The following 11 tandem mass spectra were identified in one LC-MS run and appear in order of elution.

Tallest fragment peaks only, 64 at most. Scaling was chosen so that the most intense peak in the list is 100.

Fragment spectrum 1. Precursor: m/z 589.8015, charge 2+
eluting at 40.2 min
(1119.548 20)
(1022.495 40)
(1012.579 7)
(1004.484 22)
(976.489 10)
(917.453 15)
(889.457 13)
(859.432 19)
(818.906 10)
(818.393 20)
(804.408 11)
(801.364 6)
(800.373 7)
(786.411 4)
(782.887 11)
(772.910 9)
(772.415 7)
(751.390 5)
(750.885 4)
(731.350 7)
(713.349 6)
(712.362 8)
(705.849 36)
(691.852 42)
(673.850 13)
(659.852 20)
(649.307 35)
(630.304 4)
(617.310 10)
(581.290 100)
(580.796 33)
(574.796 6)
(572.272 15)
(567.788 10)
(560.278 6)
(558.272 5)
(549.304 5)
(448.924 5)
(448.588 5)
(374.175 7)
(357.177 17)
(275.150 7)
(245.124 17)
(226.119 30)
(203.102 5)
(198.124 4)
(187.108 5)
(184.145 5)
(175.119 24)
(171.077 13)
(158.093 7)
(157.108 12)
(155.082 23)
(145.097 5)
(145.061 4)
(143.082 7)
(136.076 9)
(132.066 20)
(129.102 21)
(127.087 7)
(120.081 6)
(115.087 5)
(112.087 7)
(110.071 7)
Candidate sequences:
  RYFYTSVSR - very high, 99%
Chemical formula: C54H79N15O15
Bonds covered: 7 of 8
Protein: HLA class I histocompatibility antigen, B alpha chain (HLA-B, P01889)
Position in protein: 30-38
Taxon: Homo sapiens
Stretches of unproven order: S6-V7
Explained peaks: 581.290 = prec-NH3(2+), 1022.495 = y8, 580.796 = prec-H2O(2+), 175.119 = y1, 1004.484 = b8, 859.432 = y7, 245.124 = y2-NH3, 357.177 = b5-H2O(2+), 917.453 = b7, 889.457 = a7, 157.108 = y1-H2O, 976.489 = a8, 136.076 = Imm-Y, 712.362 = y6, 731.350 = b5, 158.093 = y1-NH3, 275.150 = y5(2+), 800.373 = b6-H2O, 112.087 = Imm-R-NH3, 801.364 = b6-NH3, 120.081 = Imm-F, 549.304 = y5, 187.108 = int SV, 630.304 = b4

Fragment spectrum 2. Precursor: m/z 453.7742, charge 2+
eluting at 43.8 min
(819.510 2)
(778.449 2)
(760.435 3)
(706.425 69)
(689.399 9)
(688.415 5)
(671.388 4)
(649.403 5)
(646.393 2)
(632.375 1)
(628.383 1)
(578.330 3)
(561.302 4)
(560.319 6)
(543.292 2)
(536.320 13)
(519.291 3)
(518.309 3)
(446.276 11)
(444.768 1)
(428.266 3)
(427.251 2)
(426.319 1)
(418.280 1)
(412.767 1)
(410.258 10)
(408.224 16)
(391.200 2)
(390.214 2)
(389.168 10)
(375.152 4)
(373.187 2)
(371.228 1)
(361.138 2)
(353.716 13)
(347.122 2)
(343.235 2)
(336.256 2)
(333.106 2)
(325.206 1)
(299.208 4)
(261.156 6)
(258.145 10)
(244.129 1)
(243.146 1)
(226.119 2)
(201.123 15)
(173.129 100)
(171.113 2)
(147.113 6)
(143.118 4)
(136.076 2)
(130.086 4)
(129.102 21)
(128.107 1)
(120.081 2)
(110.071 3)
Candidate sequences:
  SLGLKFNK - very high, 99%
Chemical formula: C42H71N11O11
Bonds covered: 7 of 7
Protein: Serine/threonine-protein phosphatase PGAM5, mitochondrial (PGAM5, Q96HS1)
Position in protein: 137-144
Taxon: Homo sapiens
Stretches of unproven order: none
Explained peaks: 173.129 = a2, 706.425 = y6, 129.102 = y1-H2O, 408.224 = y3, 201.123 = b2, 353.716 = y6(2+), 536.320 = y4, 446.276 = int GLKF, 410.258 = y7(2+), 258.145 = b3, 689.399 = y6-NH3, 261.156 = y2, 147.113 = y1, 649.403 = y5, 143.118 = int LG-CO, 299.208 = int GLK, 130.086 = y1-NH3, 519.291 = y4-NH3, 760.435 = b7, 518.309 = y4-H2O, 120.081 = Imm-F, 343.235 = a4, 646.393 = b6, 171.113 = int LG, 391.200 = y3-NH3, 390.214 = y3-H2O, 819.510 = y7, 244.129 = y2-NH3, 325.206 = y5(2+), 371.228 = b4, 628.383 = b6-H2O, 243.146 = y2-H2O, 444.768 = prec-H2O(2+), 632.375 = y5-NH3

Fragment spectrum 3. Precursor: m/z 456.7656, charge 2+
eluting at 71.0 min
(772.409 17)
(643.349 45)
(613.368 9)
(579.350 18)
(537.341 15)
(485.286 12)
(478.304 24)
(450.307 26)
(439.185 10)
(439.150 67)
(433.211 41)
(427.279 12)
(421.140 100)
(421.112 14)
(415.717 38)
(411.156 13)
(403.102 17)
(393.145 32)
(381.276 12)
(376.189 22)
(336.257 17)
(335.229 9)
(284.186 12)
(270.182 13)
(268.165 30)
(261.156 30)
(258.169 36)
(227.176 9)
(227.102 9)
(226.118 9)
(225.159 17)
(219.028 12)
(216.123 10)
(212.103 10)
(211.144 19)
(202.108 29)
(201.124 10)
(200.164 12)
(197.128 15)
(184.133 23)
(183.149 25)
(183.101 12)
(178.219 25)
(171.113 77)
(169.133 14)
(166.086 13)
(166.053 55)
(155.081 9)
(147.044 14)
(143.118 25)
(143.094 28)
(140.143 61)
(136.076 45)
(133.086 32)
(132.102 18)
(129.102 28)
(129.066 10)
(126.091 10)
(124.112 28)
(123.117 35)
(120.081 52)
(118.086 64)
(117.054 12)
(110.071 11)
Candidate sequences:
  VAVPLGPIM(ox) - very high, 99%
Chemical formula: C42H73N9O11S
Bonds covered: 5 of 8
Protein: Serine/threonine-protein phosphatase 6 regulatory subunit 2 (PPP6R2, O75170)
Position in protein: 924-932
Taxon: Homo sapiens
Stretches of unproven order: V1-A2, P4-L5, P7-I8
Explained peaks: 171.113 = b2, 166.053 = y1, 643.349 = y6, 433.211 = y4, 143.118 = a2, 376.189 = y3, 579.350 = y6-CH4SO, 537.341 = b6, 270.182 = b3

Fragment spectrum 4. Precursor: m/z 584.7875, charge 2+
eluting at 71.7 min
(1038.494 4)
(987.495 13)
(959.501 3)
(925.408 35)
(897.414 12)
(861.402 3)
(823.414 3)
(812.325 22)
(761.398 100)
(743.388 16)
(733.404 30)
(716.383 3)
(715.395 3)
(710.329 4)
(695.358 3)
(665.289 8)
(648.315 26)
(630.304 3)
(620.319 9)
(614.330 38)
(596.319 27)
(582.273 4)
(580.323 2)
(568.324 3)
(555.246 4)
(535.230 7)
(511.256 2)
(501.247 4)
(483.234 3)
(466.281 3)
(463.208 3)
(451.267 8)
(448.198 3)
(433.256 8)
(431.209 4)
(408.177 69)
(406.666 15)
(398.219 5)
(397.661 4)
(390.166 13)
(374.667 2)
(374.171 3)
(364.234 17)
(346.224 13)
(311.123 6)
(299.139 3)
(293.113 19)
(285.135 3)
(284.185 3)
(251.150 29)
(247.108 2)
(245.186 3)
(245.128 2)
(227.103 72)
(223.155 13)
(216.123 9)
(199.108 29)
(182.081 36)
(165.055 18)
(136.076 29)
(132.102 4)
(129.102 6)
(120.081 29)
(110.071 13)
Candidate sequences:
  HLISYFPEY - very high, 99%
Chemical formula: C58H77N11O15
Bonds covered: 7 of 8
Protein: Guanine nucleotide-binding protein subunit alpha-14 (GNA14, O95837)
Position in protein: 283-291
Taxon: Homo sapiens
Stretches of unproven order: H1-L2
Explained peaks: 761.398 = b6, 227.103 = int PE, 408.177 = y3, 614.330 = b5, 182.081 = y1, 733.404 = a6, 136.076 = Imm-Y, 120.081 = Imm-F, 199.108 = int PE-CO, 251.150 = b2, 596.319 = b5-H2O, 293.113 = y2-H2O, 364.234 = b3, 743.388 = b6-H2O, 390.166 = y3-H2O, 987.495 = b8, 346.224 = b3-H2O, 110.071 = Imm-H, 223.155 = a2, 451.267 = b4, 433.256 = b4-H2O, 311.123 = y2, 555.246 = y4, 959.501 = a8, 374.171 = int FPE, 511.256 = int ISYF, 245.128 = int FP
Likely also present: ERDTYM(ox)LLL, 2+, precursor 585.30. Ions: 132.102 = y1, 245.186 = y2, 665.289 = b5, 812.325 = b6, 925.408 = b7, 1038.494 = b8

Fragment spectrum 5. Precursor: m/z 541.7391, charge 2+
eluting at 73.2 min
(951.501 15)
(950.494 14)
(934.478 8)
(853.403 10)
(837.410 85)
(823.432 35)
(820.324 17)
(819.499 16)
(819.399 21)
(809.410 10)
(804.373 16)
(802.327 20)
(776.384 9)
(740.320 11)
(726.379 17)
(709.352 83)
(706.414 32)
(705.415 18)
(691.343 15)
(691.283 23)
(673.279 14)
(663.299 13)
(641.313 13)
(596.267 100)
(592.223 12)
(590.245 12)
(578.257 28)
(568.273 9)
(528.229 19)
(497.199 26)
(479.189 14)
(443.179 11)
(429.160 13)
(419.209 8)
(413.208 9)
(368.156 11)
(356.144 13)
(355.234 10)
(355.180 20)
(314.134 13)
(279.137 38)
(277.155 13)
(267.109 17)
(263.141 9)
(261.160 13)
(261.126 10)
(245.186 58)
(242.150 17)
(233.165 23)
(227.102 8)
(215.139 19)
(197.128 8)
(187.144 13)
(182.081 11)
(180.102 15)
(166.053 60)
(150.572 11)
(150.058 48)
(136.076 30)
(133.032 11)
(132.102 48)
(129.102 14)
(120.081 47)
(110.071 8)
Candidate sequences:
  SPEEFTEIM - very high, 99%
Chemical formula: C47H71N9O18S
Bonds covered: 6 of 8
Protein: Hydroxymethylglutaryl-CoA synthase, mitochondrial (HMGCS2, P54868)
Position in protein: 456-464
Taxon: Homo sapiens
Stretches of unproven order: S1-E3
Explained peaks: 150.058 = y1, 120.081 = Imm-F, 691.283 = b6, 802.327 = b7-H2O, 820.324 = b7, 673.279 = b6-H2O, 314.134 = b3, 663.299 = a6, 590.245 = b5, 443.179 = b4, 263.141 = y2

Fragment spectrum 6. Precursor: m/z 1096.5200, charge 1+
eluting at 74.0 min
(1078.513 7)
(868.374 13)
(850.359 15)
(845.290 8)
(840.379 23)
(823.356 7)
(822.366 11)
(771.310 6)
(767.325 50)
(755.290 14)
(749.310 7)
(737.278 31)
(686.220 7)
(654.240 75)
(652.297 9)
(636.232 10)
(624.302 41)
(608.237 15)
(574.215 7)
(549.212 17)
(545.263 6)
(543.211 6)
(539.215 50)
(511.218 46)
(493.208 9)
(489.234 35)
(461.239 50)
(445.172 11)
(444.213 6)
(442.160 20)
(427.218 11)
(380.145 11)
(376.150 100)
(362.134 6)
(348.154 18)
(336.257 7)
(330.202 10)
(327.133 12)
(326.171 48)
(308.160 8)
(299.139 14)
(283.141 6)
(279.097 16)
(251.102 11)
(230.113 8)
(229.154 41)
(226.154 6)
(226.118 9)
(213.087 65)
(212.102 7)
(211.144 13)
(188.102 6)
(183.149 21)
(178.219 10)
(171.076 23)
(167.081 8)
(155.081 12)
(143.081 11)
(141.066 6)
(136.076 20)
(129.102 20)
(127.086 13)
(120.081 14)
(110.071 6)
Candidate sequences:
  LPDYYDTPL - very high, 99%
Chemical formula: C52H73N9O17
Bonds covered: 6 of 8
Protein: PH domain leucine-rich repeat-containing protein phosphatase 1 (PHLPP1, O60346)
Position in protein: 1709-1717
Taxon: Homo sapiens
Stretches of unproven order: L1-P2, P8-L9
Explained peaks: 376.150 = int PDY, 654.240 = int PDYYD, 461.239 = a4, 767.325 = b6, 539.215 = int PDYY, 326.171 = b3, 229.154 = y2, 624.302 = a5, 489.234 = b4, 840.379 = a7, 183.149 = a2, 136.076 = Imm-Y, 442.160 = int DYY, 850.359 = b7-H2O, 755.290 = int PDYYDT, 868.374 = b7, 211.144 = b2, 427.218 = y4-H2O, 380.145 = int YDT, 330.202 = y3, 652.297 = b5, 1078.513 = prec-H2O, 749.310 = b6-H2O, 362.134 = int YDT-H2O, 543.211 = int YYDT

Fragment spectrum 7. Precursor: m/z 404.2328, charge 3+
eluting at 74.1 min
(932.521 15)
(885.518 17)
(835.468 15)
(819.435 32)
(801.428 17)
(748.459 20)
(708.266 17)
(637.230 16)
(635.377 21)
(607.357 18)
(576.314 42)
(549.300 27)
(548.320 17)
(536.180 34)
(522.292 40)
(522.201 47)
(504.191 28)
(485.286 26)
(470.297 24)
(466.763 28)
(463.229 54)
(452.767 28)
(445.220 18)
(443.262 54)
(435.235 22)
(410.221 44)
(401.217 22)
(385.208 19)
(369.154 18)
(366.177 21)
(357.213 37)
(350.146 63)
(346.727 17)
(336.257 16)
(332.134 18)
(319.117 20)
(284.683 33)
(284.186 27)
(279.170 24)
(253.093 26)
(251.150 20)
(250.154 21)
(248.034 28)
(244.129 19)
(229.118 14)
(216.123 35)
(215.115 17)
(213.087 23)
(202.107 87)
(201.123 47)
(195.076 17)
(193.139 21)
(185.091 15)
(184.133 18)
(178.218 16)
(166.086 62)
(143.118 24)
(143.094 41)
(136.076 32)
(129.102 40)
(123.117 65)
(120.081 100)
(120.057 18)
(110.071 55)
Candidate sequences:
  LPDHLIKDLF - very high, 99%
Chemical formula: C58H91N13O15
Bonds covered: 7 of 9
Protein: Lysosomal acid lipase/cholesteryl ester hydrolase (LIPA, P38571)
Position in protein: 219-228
Taxon: Homo sapiens
Stretches of unproven order: P2-D3, K7-D8
Explained peaks: 120.081 = Imm-F, 350.146 = int PDH, 166.086 = y1, 110.071 = Imm-H, 443.262 = y7(2+), 463.229 = b4, 576.314 = b5, 522.292 = y4, 357.213 = int IKD, 466.763 = b8(2+), 549.300 = y9(2+), 279.170 = y2, 470.297 = int LIKD, 435.235 = a4, 635.377 = y5, 366.177 = int DHL, 748.459 = y6, 445.220 = b4-H2O, 885.518 = y7, 548.320 = a5, 932.521 = b8

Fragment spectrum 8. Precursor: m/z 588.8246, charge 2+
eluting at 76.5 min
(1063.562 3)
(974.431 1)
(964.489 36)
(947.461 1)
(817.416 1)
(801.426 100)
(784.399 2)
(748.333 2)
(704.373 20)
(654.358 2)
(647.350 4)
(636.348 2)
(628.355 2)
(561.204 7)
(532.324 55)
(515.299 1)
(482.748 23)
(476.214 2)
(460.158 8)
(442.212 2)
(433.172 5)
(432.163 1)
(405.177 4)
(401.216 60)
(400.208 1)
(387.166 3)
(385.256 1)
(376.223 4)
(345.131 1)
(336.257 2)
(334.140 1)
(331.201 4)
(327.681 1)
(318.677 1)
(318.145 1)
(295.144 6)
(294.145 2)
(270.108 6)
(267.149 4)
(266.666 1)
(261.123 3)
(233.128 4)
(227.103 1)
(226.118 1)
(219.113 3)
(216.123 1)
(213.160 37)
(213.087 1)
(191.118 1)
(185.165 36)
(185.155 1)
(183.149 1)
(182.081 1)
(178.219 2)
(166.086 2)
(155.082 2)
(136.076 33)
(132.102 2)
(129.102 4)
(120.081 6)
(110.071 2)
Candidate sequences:
  LVYPGDPLRF - very high, 99%
Chemical formula: C57H85N13O14
Bonds covered: 7 of 9
Protein: tRNA-splicing endonuclease subunit Sen34 (TSEN34, Q9BSV6)
Position in protein: 245-254
Taxon: Homo sapiens
Stretches of unproven order: P7-R9
Explained peaks: 801.426 = y7, 401.216 = y7(2+), 532.324 = y4, 213.160 = b2, 185.165 = a2, 964.489 = y8, 136.076 = Imm-Y, 482.748 = y8(2+), 704.373 = y6, 270.108 = int PGD, 120.081 = Imm-F, 433.172 = int YPGD, 233.128 = int YP-CO, 647.350 = y5, 376.223 = b3, 1063.562 = y9, 261.123 = int YP, 155.082 = int PG, 784.399 = y7-NH3, 166.086 = y1, 636.348 = int PGDPLR, 318.145 = int YPG, 515.299 = y4-NH3, 213.087 = int DP, 947.461 = y8-NH3

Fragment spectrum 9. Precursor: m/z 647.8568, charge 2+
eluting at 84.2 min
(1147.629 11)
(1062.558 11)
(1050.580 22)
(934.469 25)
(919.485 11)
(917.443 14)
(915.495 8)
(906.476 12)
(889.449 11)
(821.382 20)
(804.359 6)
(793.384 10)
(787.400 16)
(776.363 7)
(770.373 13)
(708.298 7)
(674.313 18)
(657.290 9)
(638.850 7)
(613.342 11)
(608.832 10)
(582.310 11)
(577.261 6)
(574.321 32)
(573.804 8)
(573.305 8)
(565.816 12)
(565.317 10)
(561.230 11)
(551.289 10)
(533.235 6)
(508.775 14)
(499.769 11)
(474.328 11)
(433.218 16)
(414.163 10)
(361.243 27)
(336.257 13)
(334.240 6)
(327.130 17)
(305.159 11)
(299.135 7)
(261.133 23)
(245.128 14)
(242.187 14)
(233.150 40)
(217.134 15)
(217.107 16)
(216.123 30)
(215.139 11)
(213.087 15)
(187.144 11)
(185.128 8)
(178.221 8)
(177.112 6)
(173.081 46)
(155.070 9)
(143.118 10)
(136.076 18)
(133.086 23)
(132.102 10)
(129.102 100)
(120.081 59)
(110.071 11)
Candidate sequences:
  FPDNSFLLKTL - very high, 99%
Chemical formula: C62H95N13O17
Bonds covered: 8 of 10
Protein: 1-phosphatidylinositol 4,5-bisphosphate phosphodiesterase beta-2 (PLCB2, Q00722)
Position in protein: 89-99
Taxon: Homo sapiens
Stretches of unproven order: D3-S5
Explained peaks: 120.081 = Imm-F, 233.150 = y2, 574.321 = y10(2+), 361.243 = y3, 934.469 = b8, 1050.580 = y9, 821.382 = b7, 674.313 = int PDNSFL, 327.130 = int PDN, 217.134 = a2, 245.128 = b2, 917.443 = b8-NH3, 565.816 = y10-NH3(2+), 906.476 = a8, 474.328 = y4, 215.139 = y2-H2O, 1147.629 = y10, 1062.558 = b9, 561.230 = b5, 582.310 = b10(2+), 565.317 = y10-H2O(2+), 132.102 = y1, 793.384 = a7, 414.163 = int PDNS, 573.804 = b10-H2O(2+) 13C, 573.305 = b10-H2O(2+), 638.850 = prec-H2O(2+), 708.298 = b6, 804.359 = b7-NH3, 533.235 = a5

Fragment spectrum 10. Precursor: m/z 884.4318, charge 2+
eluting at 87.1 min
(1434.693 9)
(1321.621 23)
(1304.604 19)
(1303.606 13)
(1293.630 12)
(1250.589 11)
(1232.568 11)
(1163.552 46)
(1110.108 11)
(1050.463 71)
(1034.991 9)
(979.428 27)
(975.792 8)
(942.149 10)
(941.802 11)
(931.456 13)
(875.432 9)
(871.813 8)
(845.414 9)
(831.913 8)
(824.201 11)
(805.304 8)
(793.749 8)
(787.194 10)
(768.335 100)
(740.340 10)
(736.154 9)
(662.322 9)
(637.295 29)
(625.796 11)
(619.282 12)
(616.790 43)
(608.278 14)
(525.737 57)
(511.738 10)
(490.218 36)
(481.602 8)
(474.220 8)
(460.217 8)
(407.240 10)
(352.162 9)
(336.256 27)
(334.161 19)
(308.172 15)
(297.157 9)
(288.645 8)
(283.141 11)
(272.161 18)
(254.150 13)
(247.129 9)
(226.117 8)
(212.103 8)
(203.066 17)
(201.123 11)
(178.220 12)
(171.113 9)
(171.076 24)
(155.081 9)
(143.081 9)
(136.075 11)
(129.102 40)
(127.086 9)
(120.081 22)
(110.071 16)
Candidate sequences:
  VAHVDDMPNALSALSDL - very high, 99%
Chemical formula: C75H122N20O27S
Bonds covered: 12 of 16
Protein: Hemoglobin subunit alpha (HBA1, P69905)
Position in protein: 71-87
Taxon: Homo sapiens
Stretches of unproven order: V1-A2, P8-N9, D16-L17
Explained peaks: 768.335 = b7, 1050.463 = b10, 525.737 = b10(2+), 1163.552 = b11, 616.790 = b12-H2O(2+), 490.218 = b9(2+), 637.295 = b6, 979.428 = b9, 1321.621 = b13, 334.161 = y3, 1304.604 = b13-NH3, 272.161 = int ALS, 203.066 = int SD, 110.071 = Imm-H, 308.172 = b3, 1303.606 = b13-H2O, 254.150 = int ALS-H2O, 619.282 = b6-H2O, 1293.630 = a13, 283.141 = int PNA, 1250.589 = b12, 1232.568 = b12-H2O, 201.123 = int LS, 625.796 = b12(2+), 740.340 = a7, 407.240 = b4, 171.113 = b2, 352.162 = int HVD, 1434.693 = b14, 875.432 = prec-H2O(2+), 247.129 = y2, 212.103 = int PN

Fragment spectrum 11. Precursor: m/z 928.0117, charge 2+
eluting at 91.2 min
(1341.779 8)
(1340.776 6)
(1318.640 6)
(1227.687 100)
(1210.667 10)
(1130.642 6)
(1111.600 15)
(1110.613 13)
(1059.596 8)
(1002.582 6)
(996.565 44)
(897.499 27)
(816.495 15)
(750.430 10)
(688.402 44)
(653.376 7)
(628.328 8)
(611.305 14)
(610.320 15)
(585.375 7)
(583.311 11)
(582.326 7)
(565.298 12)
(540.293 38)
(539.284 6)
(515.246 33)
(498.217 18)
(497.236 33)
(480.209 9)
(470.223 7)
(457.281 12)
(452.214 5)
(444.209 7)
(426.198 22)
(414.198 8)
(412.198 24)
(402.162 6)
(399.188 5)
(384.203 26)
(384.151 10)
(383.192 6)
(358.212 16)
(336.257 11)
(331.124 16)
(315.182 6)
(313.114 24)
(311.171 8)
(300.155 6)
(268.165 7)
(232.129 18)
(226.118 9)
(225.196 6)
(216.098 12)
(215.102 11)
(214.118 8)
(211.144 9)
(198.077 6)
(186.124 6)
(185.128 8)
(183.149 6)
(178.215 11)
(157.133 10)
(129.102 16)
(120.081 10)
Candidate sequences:
  ALDNTLPAGWKPLFVNV - very high, 99%
Chemical formula: C88H135N21O23
Bonds covered: 11 of 16
Protein: Carbamoyl-phosphate synthase [ammonia], mitochondrial (CPS1, P31327)
Position in protein: 340-356
Taxon: Homo sapiens
Stretches of unproven order: A1-L2, P12-V15, N16-V17
Explained peaks: 1227.687 = y11, 688.402 = y6, 540.293 = int PAGWK, 497.236 = b5-H2O, 515.246 = b5, 313.114 = int DNT-H2O, 412.198 = int PAGW, 232.129 = y2, 498.217 = b5-NH3, 331.124 = int DNT, 358.212 = int PLF, 610.320 = b6-H2O, 816.495 = y7, 611.305 = b6-NH3, 216.098 = int NT, 457.281 = int PLFV, 215.102 = y2-NH3, 157.133 = a2, 120.081 = Imm-F, 1210.667 = y11-NH3, 226.118 = int PAG, 211.144 = int LP, 1059.596 = y9, 185.128 = b2, 1341.779 = y12 13C, 414.198 = b4, 214.118 = y2-H2O, 628.328 = b6, 444.209 = int LDNT, 315.182 = int WK, 1340.776 = y12, 1130.642 = y10, 300.155 = b3, 1002.582 = y8, 183.149 = int LP-CO

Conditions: The specimen is from Homo sapiens. Sample conditions: extract: HLA-I bound peptides (immunoprecipitation). Digestion: none; peptides measured without protease treatment. Acquired on Orbitrap Fusion Lumos with HCD.